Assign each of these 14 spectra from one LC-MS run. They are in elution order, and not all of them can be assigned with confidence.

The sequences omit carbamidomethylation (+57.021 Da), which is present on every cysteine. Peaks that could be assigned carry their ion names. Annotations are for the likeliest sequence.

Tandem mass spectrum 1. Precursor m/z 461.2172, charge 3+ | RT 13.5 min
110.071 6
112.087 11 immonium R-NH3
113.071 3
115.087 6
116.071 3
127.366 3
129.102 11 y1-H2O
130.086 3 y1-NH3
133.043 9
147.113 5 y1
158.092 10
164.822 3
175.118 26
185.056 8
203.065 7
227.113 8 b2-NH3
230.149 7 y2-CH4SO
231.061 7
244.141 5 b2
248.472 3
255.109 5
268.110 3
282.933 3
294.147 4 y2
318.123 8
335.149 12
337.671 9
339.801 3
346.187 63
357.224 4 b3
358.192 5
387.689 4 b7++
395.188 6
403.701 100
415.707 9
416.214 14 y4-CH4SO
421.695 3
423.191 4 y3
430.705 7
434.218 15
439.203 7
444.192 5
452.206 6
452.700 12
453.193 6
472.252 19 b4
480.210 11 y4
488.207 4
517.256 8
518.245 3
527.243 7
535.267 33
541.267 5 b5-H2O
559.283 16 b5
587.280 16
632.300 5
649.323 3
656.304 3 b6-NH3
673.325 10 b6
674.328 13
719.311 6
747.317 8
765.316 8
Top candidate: SRLN(+0.98)SNTQGEM(+15.99)K
Probability correct: 99%

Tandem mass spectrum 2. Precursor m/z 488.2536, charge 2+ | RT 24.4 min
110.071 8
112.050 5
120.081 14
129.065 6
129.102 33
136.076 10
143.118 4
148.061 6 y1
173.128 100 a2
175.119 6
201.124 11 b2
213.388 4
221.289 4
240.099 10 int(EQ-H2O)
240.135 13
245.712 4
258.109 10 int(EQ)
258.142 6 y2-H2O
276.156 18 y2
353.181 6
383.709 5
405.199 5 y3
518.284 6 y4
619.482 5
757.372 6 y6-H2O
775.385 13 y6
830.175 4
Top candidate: SIEQLEKE
Probability correct: 99%

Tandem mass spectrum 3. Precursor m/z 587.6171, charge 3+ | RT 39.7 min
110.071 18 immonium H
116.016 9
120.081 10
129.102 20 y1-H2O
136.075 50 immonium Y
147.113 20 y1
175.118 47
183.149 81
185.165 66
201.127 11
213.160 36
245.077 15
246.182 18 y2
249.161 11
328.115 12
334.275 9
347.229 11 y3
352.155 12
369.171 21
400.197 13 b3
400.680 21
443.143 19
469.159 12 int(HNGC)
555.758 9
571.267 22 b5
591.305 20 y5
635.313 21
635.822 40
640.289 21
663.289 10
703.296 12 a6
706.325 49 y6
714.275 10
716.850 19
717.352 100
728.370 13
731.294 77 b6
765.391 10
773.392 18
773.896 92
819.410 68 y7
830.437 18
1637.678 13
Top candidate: YVHNGCPILDEDTVK as its M+1 isotope
Probability correct: 99%

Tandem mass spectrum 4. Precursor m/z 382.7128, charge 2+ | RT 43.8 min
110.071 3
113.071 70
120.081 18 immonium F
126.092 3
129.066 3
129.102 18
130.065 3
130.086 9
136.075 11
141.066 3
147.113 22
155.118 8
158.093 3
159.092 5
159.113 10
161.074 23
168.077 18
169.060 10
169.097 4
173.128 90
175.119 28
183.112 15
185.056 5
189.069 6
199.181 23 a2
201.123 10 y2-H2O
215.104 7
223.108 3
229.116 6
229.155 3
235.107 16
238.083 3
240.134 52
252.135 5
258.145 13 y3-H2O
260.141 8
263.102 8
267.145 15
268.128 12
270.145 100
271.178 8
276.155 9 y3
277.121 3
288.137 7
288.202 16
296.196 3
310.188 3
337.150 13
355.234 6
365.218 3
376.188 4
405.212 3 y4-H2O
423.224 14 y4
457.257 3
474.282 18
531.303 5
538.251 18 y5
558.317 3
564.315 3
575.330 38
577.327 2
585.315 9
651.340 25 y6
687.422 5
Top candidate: LLDFGSL
Probability correct: 80%

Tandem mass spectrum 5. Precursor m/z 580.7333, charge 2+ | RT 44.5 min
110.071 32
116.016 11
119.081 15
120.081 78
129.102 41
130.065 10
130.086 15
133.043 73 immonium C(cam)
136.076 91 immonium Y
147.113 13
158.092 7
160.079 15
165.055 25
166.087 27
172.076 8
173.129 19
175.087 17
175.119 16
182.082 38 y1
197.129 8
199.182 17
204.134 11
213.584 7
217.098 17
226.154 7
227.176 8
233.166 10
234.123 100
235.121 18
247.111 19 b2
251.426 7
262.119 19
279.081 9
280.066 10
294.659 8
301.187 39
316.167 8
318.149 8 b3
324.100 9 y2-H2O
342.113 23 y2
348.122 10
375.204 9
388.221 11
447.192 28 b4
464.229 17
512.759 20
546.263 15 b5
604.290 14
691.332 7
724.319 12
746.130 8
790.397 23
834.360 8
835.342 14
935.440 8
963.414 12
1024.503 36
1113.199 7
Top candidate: VM(+15.99)AEVDGTCY
Probability correct: 90%

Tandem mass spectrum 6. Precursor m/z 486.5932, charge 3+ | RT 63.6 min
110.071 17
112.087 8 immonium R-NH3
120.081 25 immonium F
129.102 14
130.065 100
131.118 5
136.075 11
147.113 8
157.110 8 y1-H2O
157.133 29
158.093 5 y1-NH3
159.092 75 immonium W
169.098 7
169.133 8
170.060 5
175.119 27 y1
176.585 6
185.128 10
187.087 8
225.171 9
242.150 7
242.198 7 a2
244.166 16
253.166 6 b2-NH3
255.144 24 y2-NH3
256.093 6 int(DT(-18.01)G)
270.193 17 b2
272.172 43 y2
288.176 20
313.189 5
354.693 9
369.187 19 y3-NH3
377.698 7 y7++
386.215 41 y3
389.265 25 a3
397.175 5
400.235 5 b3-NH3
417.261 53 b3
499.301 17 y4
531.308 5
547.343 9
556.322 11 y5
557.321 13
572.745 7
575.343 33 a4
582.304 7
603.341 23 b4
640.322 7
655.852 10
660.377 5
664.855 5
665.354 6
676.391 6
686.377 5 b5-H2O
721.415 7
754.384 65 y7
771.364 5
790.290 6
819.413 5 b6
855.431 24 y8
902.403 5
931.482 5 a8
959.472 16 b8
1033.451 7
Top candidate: RLFWTDT(-18.01)GINPR
Probability correct: 85%

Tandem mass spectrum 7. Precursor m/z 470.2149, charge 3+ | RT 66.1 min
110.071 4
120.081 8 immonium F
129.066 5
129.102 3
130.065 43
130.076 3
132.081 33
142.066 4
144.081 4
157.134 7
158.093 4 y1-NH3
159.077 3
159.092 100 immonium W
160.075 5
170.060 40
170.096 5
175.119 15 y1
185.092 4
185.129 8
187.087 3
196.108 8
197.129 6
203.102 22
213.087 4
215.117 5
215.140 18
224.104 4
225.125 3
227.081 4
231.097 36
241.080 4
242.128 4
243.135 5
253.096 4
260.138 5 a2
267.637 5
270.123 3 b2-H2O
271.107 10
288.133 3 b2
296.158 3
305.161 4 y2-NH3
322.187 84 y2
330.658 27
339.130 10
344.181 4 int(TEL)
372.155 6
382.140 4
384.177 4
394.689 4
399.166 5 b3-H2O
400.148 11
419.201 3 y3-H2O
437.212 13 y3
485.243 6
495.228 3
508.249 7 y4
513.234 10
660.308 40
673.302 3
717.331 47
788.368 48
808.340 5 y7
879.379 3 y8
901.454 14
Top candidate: WTELAGCT(-18.01)ADFR
Probability correct: 85%

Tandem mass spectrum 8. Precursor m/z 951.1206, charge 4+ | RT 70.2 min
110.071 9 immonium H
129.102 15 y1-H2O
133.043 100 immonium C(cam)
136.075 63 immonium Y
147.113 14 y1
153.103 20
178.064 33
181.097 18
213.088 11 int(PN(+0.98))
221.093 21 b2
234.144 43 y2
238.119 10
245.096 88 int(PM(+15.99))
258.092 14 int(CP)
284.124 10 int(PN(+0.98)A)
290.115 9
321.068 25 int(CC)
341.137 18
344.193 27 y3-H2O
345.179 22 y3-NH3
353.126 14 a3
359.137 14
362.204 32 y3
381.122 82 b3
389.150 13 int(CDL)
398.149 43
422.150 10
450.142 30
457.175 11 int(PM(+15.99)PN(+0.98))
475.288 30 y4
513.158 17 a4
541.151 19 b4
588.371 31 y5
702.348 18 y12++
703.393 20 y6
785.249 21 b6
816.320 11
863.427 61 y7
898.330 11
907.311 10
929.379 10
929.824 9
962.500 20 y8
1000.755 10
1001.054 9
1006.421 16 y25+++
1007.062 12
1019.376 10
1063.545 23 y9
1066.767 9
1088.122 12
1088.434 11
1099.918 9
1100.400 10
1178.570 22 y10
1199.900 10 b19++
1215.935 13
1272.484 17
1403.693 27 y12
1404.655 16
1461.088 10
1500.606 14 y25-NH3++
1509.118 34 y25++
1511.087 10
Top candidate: YGCCPM(+15.99)PN(+0.98)ATCCSDHLHCCPQDTVCDLIQSK
Probability correct: 95%

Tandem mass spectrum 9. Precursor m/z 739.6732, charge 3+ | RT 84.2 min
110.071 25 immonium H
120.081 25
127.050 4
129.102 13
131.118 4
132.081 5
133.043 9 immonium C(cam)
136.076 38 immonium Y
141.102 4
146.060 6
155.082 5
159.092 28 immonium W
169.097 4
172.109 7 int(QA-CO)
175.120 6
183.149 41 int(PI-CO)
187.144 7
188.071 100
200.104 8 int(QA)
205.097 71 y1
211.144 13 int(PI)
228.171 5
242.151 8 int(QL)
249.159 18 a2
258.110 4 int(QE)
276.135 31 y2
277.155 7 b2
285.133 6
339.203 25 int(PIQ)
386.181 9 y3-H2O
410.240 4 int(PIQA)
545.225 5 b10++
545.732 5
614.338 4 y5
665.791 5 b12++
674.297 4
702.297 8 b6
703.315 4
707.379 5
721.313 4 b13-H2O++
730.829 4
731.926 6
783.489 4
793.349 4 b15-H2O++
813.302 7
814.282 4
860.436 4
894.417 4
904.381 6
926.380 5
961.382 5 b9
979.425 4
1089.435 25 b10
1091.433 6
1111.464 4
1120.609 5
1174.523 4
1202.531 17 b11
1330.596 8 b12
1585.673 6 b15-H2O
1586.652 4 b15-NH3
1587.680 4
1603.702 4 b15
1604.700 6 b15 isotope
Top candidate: YLCGAHSDGQLQEGSPIQAW
Probability correct: 90%

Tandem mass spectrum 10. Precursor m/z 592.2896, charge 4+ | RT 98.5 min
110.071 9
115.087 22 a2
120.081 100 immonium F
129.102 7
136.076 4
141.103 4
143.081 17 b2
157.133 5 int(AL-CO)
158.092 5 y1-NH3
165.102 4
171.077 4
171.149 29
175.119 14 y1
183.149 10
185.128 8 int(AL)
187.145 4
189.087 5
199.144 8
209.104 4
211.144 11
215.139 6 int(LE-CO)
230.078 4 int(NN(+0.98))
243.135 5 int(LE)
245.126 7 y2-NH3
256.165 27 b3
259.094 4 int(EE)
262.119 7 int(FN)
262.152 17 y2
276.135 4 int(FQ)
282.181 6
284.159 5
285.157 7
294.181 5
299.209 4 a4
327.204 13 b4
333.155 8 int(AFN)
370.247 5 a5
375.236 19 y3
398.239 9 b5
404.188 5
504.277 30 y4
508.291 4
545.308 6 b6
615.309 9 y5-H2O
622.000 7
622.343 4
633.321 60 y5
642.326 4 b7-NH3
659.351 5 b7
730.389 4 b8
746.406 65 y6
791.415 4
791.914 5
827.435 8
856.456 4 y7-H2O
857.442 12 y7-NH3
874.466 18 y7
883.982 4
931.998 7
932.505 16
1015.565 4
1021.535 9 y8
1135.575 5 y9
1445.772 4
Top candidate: AALAAFNAQNN(+0.98)GSNFQLEEISR
Probability correct: 70%
Next best: AALAAFNAQN(+0.98)NGSNFQLEEISR (15%)

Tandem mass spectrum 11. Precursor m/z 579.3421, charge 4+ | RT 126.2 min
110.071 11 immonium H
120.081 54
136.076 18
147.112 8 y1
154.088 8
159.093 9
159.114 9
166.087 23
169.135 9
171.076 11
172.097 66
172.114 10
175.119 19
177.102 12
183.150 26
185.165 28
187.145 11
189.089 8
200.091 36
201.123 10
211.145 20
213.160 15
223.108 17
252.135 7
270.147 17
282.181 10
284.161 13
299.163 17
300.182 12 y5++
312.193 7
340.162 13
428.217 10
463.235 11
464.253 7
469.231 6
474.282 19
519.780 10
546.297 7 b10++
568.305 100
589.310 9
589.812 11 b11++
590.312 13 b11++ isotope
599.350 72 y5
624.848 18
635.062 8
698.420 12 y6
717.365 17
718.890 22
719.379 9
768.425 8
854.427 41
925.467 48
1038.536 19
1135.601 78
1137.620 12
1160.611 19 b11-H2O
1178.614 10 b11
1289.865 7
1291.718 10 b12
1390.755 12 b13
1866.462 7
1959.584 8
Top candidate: VGQLQLSHN(+0.98)LSLVILVPQNLK
Probability correct: 50%
Next best: VGQLQ(+0.98)LSHNLSLVILVPQNLK (20%); VGQ(+0.98)LQLSHNLSLVILVPQNLK (10%)
Too few site-determining ions to place the modification firmly.

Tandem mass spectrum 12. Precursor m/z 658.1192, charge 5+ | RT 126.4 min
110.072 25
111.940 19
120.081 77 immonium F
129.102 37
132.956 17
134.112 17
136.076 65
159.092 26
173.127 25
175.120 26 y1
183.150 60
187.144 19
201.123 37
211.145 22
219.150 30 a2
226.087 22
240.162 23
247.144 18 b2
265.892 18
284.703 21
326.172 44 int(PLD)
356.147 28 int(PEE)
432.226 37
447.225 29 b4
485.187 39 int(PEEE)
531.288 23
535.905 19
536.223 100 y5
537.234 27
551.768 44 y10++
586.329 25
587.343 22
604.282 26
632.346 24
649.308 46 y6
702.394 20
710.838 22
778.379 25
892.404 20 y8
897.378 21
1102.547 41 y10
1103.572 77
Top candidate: VFEAVEQASN(+0.98)LTQAPEEEPIPLDQLGGSCR as its M+1 isotope
Probability correct: 30%
Next best: VFEAVEQASNLTQ(+0.98)APEEEPIPLDQLGGSCR as its M+1 isotope (10%); VFEAVEQ(+0.98)ASNLTQAPEEEPIPLDQLGGSCR as its M+1 isotope (10%); VFEAVEQASNLTQAPEEEPIPLDQLGGSCR as its M+2 isotope (10%)
Either deamidation, or the instrument picked a heavier isotope.

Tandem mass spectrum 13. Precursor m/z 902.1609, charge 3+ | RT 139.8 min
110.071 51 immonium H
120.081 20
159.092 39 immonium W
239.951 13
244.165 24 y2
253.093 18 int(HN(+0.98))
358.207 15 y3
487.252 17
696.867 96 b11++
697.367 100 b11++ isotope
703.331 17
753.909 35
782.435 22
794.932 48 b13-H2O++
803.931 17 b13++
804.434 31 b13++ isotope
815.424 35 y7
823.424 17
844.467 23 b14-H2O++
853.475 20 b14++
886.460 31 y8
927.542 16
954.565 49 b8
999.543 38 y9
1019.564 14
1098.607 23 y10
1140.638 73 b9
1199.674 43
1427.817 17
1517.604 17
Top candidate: LLDRETLLWHN(+0.98)ITVIATEINNPK
Probability correct: 85%

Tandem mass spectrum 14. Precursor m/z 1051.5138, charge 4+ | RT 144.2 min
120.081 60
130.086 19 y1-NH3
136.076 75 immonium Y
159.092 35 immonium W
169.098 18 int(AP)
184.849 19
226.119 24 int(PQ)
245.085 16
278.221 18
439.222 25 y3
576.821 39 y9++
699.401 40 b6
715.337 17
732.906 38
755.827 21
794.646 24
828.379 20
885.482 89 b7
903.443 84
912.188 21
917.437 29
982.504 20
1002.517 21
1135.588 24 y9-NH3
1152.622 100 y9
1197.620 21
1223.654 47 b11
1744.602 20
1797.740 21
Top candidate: KETVQLWPGPSGYSSLATLEGSMDGEEQAPQLYVLYEK as its M+2 isotope
Probability correct: 60%

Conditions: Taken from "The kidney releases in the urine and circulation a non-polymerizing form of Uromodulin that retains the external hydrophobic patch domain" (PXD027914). Taxon: Homo sapiens. Immunoprecipitation with anti-THP+EHP antibody; urea denaturation, TCEP reduction, chloroacetamide alkylation, PNGase F deglycosylation, trypsin/LysC or chymotrypsin digestion, C18 cleanup; Orbitrap Fusion Lumos (CID or EThcD) or Exploris 480 with FAIMS. The peptides result from digestion with trypsin. Fragmentation used: HCD.